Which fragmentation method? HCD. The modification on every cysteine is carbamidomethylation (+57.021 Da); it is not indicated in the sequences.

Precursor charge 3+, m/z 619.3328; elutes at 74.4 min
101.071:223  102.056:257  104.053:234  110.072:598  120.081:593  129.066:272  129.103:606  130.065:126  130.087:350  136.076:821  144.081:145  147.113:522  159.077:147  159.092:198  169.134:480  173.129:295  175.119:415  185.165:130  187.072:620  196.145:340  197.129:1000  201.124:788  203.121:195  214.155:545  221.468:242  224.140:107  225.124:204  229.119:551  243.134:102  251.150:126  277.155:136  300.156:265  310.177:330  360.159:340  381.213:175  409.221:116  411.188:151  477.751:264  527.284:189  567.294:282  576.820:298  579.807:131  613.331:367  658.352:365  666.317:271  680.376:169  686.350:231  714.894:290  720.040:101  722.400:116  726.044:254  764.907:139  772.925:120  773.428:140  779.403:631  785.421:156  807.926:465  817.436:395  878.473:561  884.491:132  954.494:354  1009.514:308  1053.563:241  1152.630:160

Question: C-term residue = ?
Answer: That is lysine (K).

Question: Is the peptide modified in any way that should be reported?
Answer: No reportable modification.

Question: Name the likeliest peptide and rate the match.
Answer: QIGELYVVHHLWAYK (confident, 99%)

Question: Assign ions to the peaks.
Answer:
* 101.071 = a1
* 102.056 = Imm-E
* 110.072 = Imm-H
* 129.103 = y1-H2O
* 130.087 = y1-NH3
* 136.076 = Imm-Y
* 147.113 = y1
* 159.077 = GE-CO internal
* 159.092 = Imm-W
* 187.072 = GE internal
* 214.155 = a2
* 224.140 = b2-H2O
* 225.124 = b2-NH3
* 243.134 = EL internal
* 251.150 = HL internal
* 277.155 = LY internal
* 300.156 = IGE internal
* 310.177 = y2
* 381.213 = y3
* 409.221 = y6 2+
* 411.188 = b4-NH3
* 477.751 = y7 2+
* 527.284 = y8 2+
* 567.294 = y4
* 576.820 = y9 2+
* 579.807 = b10-H2O 2+
* 613.331 = prec-H2O 3+
* 658.352 = y10 2+
* 680.376 = y5
* 686.350 = b6-H2O
* 714.894 = y11 2+
* 764.907 = b13-H2O 2+
* 785.421 = b7-H2O
* 807.926 = y13 2+
* 817.436 = y6
* 884.491 = b8-H2O
* 954.494 = y7
* 1053.563 = y8
* 1152.630 = y9

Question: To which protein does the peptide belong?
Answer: Protein NipSnap homolog 1 (NIPSNAP1, Q9BPW8), residues 224 to 238.

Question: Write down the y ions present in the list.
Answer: y1, y2, y3, y4, y5, y6, y7, y8, y9, y10, y11 and y13.